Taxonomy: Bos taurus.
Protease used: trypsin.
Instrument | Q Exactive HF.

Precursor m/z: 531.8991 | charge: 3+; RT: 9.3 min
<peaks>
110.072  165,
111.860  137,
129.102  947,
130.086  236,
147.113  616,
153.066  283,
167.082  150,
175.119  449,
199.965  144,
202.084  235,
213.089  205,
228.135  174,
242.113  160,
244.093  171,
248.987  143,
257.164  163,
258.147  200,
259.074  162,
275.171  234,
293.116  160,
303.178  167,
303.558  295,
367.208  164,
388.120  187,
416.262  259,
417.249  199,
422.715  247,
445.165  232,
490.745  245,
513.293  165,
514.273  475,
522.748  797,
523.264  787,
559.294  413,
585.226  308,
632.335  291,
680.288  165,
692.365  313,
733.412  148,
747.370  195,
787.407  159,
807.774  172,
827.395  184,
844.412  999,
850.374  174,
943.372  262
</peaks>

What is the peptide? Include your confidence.
NSDQASM[+15.9949]PDNTAAQK
Assignment confidence: 99%
Alternative assignments: none in contention

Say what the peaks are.
147.11 y1 | 275.17 y2 | 417.25 y4 | 632.34 y6 | 747.37 y7 | 844.41 y8 | 422.72 y8(2+) | 202.08 b2 | 445.17 b4 | 129.10 y1-H2O | 130.09 y1-NH3 | 258.15 y2-NH3 | 827.40 y8-NH3 | 585.23 b6-H2O

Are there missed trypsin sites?
The peptide contains none.

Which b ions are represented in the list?
b2 and b4.

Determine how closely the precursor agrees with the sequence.
By calculation the m/z is 531.8985, which means an error of +1.1 ppm.

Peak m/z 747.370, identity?
For m/z 747.370, the assignment is y7: the last 7 residues (DNTAAQK), charge 1+.